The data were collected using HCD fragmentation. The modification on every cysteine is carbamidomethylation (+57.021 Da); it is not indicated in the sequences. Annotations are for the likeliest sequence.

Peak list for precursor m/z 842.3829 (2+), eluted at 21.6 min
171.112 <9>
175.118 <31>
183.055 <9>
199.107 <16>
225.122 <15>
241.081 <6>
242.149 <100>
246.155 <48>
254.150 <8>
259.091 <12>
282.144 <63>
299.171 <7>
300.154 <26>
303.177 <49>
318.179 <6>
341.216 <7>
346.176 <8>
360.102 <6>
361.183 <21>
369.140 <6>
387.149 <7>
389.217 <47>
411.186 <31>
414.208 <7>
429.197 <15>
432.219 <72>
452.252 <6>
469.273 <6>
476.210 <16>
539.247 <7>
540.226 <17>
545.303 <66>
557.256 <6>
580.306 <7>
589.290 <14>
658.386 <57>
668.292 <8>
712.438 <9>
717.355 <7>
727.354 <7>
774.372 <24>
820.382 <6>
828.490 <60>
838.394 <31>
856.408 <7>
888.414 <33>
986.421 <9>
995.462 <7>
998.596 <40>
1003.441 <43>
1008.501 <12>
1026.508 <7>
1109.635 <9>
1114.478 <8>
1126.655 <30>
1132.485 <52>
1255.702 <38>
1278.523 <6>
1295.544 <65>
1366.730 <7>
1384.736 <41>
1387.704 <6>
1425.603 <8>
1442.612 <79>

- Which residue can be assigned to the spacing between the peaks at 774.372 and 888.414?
  Gap 114.042: asparagine (N), residue mass 114.043.

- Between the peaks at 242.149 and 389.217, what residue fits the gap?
  The step is 147.068; phenylalanine (F) has residue mass 147.068 and matches it.

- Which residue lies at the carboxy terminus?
  Arginine, written R.

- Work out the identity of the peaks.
  175.12  y1
246.16  y2
361.18  y3
476.21  y4
589.29  y5
717.36  y6
774.37  y7
888.41  y8
1003.44  y9
1132.49  y10
1295.54  y11
1442.61  y12
242.15  b2
389.22  b3
986.42  y9-NH3
1114.48  y10-H2O
1278.52  y11-NH3
225.12  b2-NH3
299.17  int. GQL

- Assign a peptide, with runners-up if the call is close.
  (+42.01)-AKFYEDNGQLDDAR, 99%

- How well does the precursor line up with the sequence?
  Calc. m/z 842.3841, error -1.4 ppm.

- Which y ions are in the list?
  y1, y2, y3, y4, y5, y6, y7, y8, y9, y10, y11 and y12.